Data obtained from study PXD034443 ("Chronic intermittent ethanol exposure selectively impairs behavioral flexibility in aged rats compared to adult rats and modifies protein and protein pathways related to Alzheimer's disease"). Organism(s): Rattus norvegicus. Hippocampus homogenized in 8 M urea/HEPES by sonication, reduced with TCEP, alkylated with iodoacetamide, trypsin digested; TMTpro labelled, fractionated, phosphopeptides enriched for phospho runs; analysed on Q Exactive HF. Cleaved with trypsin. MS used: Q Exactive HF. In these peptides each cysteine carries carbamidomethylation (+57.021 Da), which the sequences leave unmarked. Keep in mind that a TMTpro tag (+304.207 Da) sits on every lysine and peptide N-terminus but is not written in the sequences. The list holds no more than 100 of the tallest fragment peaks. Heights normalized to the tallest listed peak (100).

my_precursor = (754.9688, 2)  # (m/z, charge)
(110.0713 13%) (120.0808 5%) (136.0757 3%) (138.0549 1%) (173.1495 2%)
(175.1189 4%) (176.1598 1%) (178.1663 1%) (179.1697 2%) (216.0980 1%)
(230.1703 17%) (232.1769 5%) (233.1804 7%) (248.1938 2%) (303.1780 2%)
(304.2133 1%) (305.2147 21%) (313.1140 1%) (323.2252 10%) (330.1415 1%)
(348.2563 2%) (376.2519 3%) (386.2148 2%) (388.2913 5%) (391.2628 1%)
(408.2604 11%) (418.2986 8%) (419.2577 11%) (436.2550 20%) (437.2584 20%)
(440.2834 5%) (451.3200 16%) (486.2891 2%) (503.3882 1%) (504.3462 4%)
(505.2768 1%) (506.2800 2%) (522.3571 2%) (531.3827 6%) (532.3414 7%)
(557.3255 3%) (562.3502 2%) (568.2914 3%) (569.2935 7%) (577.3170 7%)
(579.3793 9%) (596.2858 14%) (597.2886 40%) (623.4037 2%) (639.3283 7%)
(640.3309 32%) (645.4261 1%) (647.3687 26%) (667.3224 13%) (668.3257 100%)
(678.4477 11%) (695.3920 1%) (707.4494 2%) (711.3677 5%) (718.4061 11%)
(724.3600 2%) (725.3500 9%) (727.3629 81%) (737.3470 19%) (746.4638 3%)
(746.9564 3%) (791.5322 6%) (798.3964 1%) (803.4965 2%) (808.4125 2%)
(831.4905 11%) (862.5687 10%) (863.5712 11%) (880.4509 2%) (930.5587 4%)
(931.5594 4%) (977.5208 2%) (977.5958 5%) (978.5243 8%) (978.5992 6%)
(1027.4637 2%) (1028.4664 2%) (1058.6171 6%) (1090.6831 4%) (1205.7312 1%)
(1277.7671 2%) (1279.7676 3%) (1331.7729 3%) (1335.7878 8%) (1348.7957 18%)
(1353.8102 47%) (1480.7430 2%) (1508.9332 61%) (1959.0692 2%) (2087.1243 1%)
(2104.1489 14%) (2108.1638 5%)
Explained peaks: 451.3200 (y1), 579.3793 (y2), 678.4477 (y3), 791.5322 (y4), 862.5687 (y5), 977.5958 (y6), 1090.6831 (y7), 419.2577 (b1), 532.3414 (b2), 647.3687 (b3), 718.4061 (b4), 831.4905 (b5), 930.5587 (b6), 1058.6171 (b7), 562.3502 (y2-NH3), 391.2628 (a1), 504.3462 (a2), 803.4965 (a5), 1508.9332 (parent), 305.2147 (intact tag), 863.5712 (y5 iso1), 931.5594 (b6 iso1)
Proposed peptide: NLN[+0.9840]AIVQK, probability 0.99
Calculated mass: 1507.9219 Da | Mass error: +0.7 ppm | Explained intensity: 27% | Taxon: Rattus norvegicus | Measured neutral mass: 1507.923 Da | Order not shown by the fragments: none